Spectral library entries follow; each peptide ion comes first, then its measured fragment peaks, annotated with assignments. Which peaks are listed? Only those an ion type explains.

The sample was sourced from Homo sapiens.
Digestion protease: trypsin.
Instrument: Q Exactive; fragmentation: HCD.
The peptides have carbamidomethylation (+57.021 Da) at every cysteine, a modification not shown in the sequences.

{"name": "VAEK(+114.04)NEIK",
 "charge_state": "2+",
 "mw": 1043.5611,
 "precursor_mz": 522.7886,
 "productMz": [102.056, 129.103, 130.087, 143.118, 147.113, 171.113, 173.092, 201.087, 242.187, 244.093, 260.198, 354.177, 372.189, 428.730, 443.224, 473.254, 486.230, 503.285, 599.318, 745.423, 856.454, 874.465, 945.503],
 "rel_int": [1212, 4964, 3012, 10000, 6087, 6385, 889, 1432, 503, 630, 3365, 645, 811, 918, 612, 1313, 1061, 2560, 748, 3389, 735, 4148, 5063],
 "assignment": ["imm E", "y(1)-H2O", "y(1)-NH3", "a(2)", "y(1)", "b(2)", "int(AE-CO)", "int(AE)", "y(2)-H2O", "int(NE)", "y(2)", "int(EK(+114.04)-H2O)", "int(EK(+114.04))", "y(6)-H2O++", "int(AEK(+114.04))", "y(7)++", "int(EK(+114.04)N)", "y(4)", "int(K(+114.04)NEI)", "y(5)", "y(6)-H2O", "y(6)", "y(7)"]}
Confidence in the match: 99%

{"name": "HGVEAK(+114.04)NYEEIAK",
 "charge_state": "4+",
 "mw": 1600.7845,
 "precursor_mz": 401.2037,
 "productMz": [102.056, 110.072, 129.103, 130.087, 136.076, 147.113, 195.088, 200.140, 201.124, 215.140, 218.150, 243.134, 250.119, 259.093, 276.146, 278.114, 294.157, 331.235, 368.692, 423.200, 442.267, 460.278, 494.236, 571.310, 589.321],
 "rel_int": [5171, 4426, 7593, 4092, 10000, 6323, 2993, 1128, 1357, 1425, 4873, 578, 711, 660, 1655, 509, 3247, 1449, 1049, 2876, 1274, 2405, 1703, 767, 775],
 "assignment": ["imm E", "imm H", "y(1)-H2O", "y(1)-NH3", "imm Y", "y(1)", "b(2)", "y(2)-H2O", "y(2)-NH3", "int(EI-CO)", "y(2)", "int(EI)", "int(NY-CO)", "int(EE)", "b(3)-H2O", "int(NY)", "b(3)", "y(3)", "b(6)++", "b(4)", "y(4)-H2O", "y(4)", "b(5)", "y(5)-H2O", "y(5)"]}
Confidence in the match: 99%

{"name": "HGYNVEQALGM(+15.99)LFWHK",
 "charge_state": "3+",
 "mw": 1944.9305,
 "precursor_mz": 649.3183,
 "productMz": [101.072, 102.056, 110.072, 120.081, 129.103, 130.087, 136.076, 143.118, 147.113, 157.134, 159.092, 171.113, 185.129, 195.088, 201.124, 205.065, 229.118, 240.099, 242.150, 258.109, 266.162, 284.173, 286.136, 318.149, 324.146, 350.657, 358.152, 414.687, 450.206, 470.252, 472.195, 543.269, 571.264, 617.322, 700.308, 730.404, 828.366, 870.465, 882.379, 899.404, 934.462, 1047.552],
 "rel_int": [5737, 4858, 10000, 6309, 2717, 2131, 7036, 1572, 3242, 861, 1880, 779, 704, 2737, 1328, 764, 710, 1815, 708, 1279, 2505, 4426, 930, 815, 2067, 3586, 870, 1439, 1499, 2717, 4790, 1527, 8130, 1720, 4673, 1379, 2856, 3081, 721, 2815, 2444, 758],
 "assignment": ["imm Q", "imm E", "imm H", "imm F", "y(1)-H2O", "y(1)-NH3", "imm Y", "int(LG-CO)", "y(1)", "int(AL-CO)", "imm W", "int(LG)", "int(AL)", "b(2)", "int(VE-CO)", "int(GM(+15.99))", "int(VE)", "int(EQ-H2O)", "int(ALG)", "int(EQ)", "y(2)-H2O", "y(2)", "b(5)++", "int(LGM(+15.99))", "int(WH)", "b(6)++", "b(3)", "b(7)++", "b(8)++", "y(3)", "b(4)", "a(5)", "b(5)", "y(4)", "b(6)", "y(5)", "b(7)", "y(7)-CH4SO", "b(8)-NH3", "b(8)", "y(7)", "y(8)"]}
Confidence in the match: 99%

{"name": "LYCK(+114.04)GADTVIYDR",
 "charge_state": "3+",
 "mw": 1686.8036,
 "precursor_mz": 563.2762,
 "productMz": [101.072, 112.087, 129.066, 133.044, 136.076, 158.093, 173.129, 175.119, 189.087, 199.071, 201.124, 217.082, 249.160, 273.120, 277.156, 290.147, 324.102, 371.204, 403.176, 436.184, 453.210, 531.235, 549.268, 566.295, 665.364, 766.410, 881.438, 991.485, 1009.498],
 "rel_int": [585, 318, 523, 1334, 8765, 569, 1296, 6138, 451, 552, 622, 443, 6812, 974, 1494, 1089, 295, 386, 767, 751, 6548, 380, 407, 10000, 2375, 1486, 759, 348, 1309],
 "assignment": ["int(GA-CO)", "imm R-NH3", "int(GA)", "imm C(cam)", "imm Y", "y(1)-NH3", "int(TV-CO)", "y(1)", "int(DT-CO)", "int(DT-H2O)", "int(TV)", "int(DT)", "a(2)", "y(2)-NH3", "b(2)", "y(2)", "int(YC)", "int(K(+114.04)GA)", "int(CK(+114.04))", "y(3)-NH3", "y(3)", "int(CK(+114.04)GA)", "y(4)-NH3", "y(4)", "y(5)", "y(6)", "y(7)", "y(9)-H2O", "y(9)"]}
Confidence in the match: 99%

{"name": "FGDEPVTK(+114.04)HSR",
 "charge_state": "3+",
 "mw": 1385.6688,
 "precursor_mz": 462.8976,
 "productMz": [102.056, 110.072, 120.081, 145.061, 169.134, 173.056, 175.120, 177.103, 197.129, 201.124, 205.098, 217.082, 227.103, 245.077, 262.152, 302.099, 320.124, 321.178, 371.702, 399.211, 421.236, 460.758, 469.764, 525.280, 591.800, 611.304, 620.310, 641.350, 742.398, 841.467, 938.520],
 "rel_int": [562, 558, 10000, 197, 1189, 641, 555, 764, 475, 250, 685, 461, 302, 308, 758, 212, 547, 348, 599, 1031, 193, 468, 3008, 1147, 196, 159, 409, 622, 1677, 491, 892],
 "assignment": ["imm E", "imm H", "imm F", "int(GD-CO)", "int(PV-CO)", "int(GD)", "y(1)", "a(2)", "int(PV)", "int(VT)", "b(2)", "int(DE-CO)", "int(EP)", "int(DE)", "y(2)", "int(GDE)", "b(3)", "y(4)++", "y(5)++", "y(3)", "y(6)++", "y(7)-H2O++", "y(7)++", "y(8)-H2O++", "y(9)++", "y(10)-H2O++", "y(10)++", "y(4)", "y(5)", "y(6)", "y(7)"]}
Confidence in the match: 99%